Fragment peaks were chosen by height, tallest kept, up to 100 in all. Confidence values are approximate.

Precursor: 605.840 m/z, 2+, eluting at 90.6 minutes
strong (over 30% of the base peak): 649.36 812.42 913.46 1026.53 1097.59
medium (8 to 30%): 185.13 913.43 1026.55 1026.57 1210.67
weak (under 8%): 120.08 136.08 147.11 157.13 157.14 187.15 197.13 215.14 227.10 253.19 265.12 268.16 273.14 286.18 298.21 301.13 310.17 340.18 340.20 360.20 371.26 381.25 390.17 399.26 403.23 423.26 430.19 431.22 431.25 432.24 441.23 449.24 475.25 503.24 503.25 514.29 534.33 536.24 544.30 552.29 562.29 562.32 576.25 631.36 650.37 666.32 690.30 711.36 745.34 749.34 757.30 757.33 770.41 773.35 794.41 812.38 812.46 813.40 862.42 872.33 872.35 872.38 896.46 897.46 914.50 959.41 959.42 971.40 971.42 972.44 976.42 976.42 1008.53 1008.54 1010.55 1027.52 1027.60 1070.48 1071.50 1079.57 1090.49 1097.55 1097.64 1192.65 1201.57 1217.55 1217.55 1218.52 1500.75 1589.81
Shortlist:
  IAITYPELYK | 0.99
Modified residues: none; Elemental formula: C59H91N11O16; Monoisotopic mass: 1209.6645 Da; Explained intensity: 58%; Bond coverage: 8 of 9; Taxon: Fasciola hepatica; Neutral mass: 1209.665 Da
Peak labels:
136.08  immonium Y
147.11  y(1)
157.13  a(2)
185.13  b(2)
197.13  internal IT-18
215.14  internal IT
265.12  internal TY
268.16  internal AIT-18
286.18  internal AIT
298.21  b(3)
310.17  y(2)
340.18  internal PEL
381.25  b(4)-18
399.26  b(4)
423.26  y(3)
449.24  internal AITY
534.33  a(5)
562.32  b(5)
649.36  y(5)
770.41  b(7)-18
794.41  y(6)-18
812.42  y(6)
913.46  y(7)
1008.54  y(8)-18
1026.55  y(8)
1079.57  y(9)-18
1097.59  y(9)
1210.67  precursor

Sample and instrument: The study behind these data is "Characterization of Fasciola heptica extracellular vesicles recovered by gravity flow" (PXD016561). The analysed material came from Fasciola hepatica. Conditions of this sample: material: extracellular vesicles from excretory-secretory products; time: adult stage, 5 h culture; extract: gravity flow dialysis isolation. Digestion was done with trypsin.